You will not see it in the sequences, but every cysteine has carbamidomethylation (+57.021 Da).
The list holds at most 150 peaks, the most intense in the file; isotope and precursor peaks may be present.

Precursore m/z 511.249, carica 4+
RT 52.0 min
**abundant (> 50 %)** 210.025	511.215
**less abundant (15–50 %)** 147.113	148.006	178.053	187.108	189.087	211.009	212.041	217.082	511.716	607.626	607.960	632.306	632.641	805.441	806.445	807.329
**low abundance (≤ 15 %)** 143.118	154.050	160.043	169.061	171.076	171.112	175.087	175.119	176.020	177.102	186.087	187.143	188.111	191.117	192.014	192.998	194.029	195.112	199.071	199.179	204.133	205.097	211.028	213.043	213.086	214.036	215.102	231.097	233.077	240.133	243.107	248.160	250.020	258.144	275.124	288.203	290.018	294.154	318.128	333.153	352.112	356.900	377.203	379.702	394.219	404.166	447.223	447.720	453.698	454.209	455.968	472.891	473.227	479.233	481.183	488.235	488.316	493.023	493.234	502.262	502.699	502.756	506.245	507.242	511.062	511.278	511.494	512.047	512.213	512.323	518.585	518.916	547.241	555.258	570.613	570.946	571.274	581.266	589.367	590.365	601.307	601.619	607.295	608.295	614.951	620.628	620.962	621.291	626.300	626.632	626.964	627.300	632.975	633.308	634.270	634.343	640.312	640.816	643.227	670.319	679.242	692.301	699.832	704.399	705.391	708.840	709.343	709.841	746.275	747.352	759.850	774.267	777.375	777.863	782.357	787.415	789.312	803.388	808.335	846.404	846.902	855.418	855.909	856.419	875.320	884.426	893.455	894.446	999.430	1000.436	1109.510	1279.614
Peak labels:
147.11,y1
177.10,a2
205.10,b2
243.11,internal GQG
258.14,y2-H2O
294.15,internal GVH
333.15,b3
377.20,y3
447.22,y7²⁺
447.72,y7²⁺ isotope
472.89,y12³⁺
473.23,y12³⁺ isotope
488.24,y4-H2O
506.25,y4
518.59,y13³⁺
518.92,y13³⁺ isotope
555.26,y9²⁺
570.61,y15³⁺
570.95,y15³⁺ isotope
626.30,b6
632.31,y17³⁺
632.64,y17³⁺ isotope
632.98,y17³⁺ 2nd isotope
633.31,y17³⁺ 3rd isotope
634.34,y5
640.31,y11²⁺
640.82,y11²⁺ isotope
699.83,y12-H2O²⁺
708.84,y12²⁺
709.34,y12²⁺ isotope
709.84,y12²⁺ 2nd isotope
777.38,y13²⁺
846.40,y15-H2O²⁺
846.90,y15-NH3²⁺
855.42,y15²⁺
1109.51,y9
1279.61,y11
Proposed sequence: FGQGVHHGLSEGW[Oxidation]KETEK
Posterior probability: 75%
Alternatives: none

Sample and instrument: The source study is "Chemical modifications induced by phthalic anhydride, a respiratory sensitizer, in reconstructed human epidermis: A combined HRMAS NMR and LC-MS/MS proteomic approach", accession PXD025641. The biological source of the sample is Homo sapiens. The protease here was trypsin. Instrument for these spectra: Q Exactive HF.